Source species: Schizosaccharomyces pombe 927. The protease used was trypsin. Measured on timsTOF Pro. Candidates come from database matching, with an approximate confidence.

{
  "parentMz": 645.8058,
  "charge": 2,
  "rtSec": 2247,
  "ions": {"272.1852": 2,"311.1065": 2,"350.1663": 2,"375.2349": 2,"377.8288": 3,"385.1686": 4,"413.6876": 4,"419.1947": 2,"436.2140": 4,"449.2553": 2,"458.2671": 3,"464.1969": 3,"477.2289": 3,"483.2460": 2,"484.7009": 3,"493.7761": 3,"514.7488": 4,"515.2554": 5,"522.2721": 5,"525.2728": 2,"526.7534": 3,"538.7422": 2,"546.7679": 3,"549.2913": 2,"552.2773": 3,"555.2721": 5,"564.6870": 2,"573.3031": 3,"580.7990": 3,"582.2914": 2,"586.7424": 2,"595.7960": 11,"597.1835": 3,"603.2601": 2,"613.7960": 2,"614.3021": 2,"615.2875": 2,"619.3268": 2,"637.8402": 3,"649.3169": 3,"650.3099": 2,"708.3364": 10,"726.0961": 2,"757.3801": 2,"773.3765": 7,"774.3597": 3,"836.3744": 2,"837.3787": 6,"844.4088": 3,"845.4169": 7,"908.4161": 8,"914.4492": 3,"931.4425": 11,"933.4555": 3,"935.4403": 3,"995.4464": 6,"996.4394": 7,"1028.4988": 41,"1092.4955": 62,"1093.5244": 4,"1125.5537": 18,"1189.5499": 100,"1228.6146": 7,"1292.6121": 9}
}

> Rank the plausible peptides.
TPPSAEADM[Oxidation]SLR
How sure: very strong

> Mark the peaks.
mz,ion
375.2349,y3
522.2721,y4
708.3364,y6
837.3787,y7
419.1947,y7++
908.4161,y8
995.4464,y9
1092.4955,y10
1189.5499,y11
573.3031,y5-CH4SO
773.3765,y7-CH4SO
1028.4988,y10-CH4SO
1125.5537,y11-CH4SO
436.2140,b5-H2O